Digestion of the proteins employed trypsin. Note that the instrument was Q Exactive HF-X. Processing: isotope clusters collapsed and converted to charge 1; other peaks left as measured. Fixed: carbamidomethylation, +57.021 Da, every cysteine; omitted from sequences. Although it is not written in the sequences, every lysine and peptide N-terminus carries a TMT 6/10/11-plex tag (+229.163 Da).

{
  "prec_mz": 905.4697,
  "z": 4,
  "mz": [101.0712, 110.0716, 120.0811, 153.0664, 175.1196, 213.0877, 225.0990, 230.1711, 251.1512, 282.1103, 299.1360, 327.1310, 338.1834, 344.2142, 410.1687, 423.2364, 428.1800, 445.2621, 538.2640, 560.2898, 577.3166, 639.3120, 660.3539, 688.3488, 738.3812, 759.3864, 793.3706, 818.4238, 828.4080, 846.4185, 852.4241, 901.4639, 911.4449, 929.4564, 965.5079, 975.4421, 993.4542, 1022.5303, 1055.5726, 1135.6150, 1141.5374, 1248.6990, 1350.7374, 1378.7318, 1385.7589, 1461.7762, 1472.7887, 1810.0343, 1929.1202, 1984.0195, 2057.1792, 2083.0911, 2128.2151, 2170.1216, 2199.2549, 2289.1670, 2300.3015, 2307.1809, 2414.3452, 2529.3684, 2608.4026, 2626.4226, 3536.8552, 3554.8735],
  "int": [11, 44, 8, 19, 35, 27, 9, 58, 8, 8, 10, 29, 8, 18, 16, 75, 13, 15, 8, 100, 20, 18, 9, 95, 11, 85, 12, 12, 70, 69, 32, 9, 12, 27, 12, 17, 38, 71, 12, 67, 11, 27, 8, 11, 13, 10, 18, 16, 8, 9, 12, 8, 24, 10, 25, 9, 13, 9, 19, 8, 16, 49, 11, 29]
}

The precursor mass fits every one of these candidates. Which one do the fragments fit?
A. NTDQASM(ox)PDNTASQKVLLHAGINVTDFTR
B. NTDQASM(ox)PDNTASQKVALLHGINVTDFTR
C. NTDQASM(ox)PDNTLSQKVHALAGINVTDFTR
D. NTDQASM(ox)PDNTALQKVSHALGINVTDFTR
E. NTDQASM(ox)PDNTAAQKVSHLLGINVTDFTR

E
The b and y ion matches total 21 for A, 22 for B, 20 for C, 22 for D and 27 for E.

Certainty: 99%
Ion assignments:
  560.2898 b3
  688.3488 b4
  759.3864 b5
  423.2364 y3
  1022.5303 y9
  828.4080 b6-H2O
  846.4185 b6
  1135.6150 y10
  230.1711 whole tag
  2626.4226 y22
  110.0716 immonium H
  993.4542 b7
  175.1196 y1
  852.4241 y7
  327.1310 internal PDN
  1248.6990 y11
  929.4564 b7-CH4SO
  213.0877 internal PD
  2199.2549 y18
  2128.2151 y17
  2414.3452 y20
  344.2142 b1
  1472.7887 y13
  639.3120 y5
  975.4421 b7-H2O
  2608.4026 y22-H2O
  445.2621 b2
  2300.3015 y19
  428.1800 internal PDNT
  1385.7589 y12
  2057.1792 y16
  965.5079 y8
  818.4238 a6
  1141.5374 b9-CH4SO
  101.0712 immonium Q
  1378.7318 y23-NH3²⁺
  738.3812 y6
  2170.1216 b17-CH4SO
  225.0990 internal SH
  2307.1809 b18-CH4SO
  660.3539 a4
  1984.0195 b15-CH4SO
  2083.0911 b16-CH4SO
  1929.1202 y15
  120.0811 immonium F
  251.1512 internal HL
  2529.3684 y21
  338.1834 internal SHL
  538.2640 y4